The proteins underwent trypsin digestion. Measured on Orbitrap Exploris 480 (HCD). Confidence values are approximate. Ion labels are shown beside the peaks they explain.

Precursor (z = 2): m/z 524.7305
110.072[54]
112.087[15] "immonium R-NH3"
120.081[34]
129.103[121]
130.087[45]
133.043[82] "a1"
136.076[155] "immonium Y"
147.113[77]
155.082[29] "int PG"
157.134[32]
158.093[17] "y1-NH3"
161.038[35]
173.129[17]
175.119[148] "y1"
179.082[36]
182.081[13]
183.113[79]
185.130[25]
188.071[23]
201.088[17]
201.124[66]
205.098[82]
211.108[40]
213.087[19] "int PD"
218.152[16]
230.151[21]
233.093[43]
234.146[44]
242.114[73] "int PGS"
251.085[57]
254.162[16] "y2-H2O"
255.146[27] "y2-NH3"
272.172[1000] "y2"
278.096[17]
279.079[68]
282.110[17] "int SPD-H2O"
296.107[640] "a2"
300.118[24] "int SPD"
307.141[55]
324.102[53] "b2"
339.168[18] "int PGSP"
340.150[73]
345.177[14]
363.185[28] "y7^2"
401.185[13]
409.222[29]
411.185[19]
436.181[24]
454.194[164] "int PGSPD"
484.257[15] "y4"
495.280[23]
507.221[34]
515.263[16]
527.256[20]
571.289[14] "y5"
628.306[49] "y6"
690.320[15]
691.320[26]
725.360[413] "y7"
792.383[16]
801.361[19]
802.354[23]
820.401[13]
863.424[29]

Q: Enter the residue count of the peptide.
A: 9 residues long.

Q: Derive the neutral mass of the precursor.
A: The calculation (m/z − 1.00728) × 2 returns 1047.446 Da.

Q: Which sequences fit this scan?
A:
1) C[+57.0215]YPGSPDPR (confident, 99%)

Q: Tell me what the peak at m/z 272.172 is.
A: The annotation at m/z 272.172 is y2, which stands for the last 2 residues (PR), charge 1+.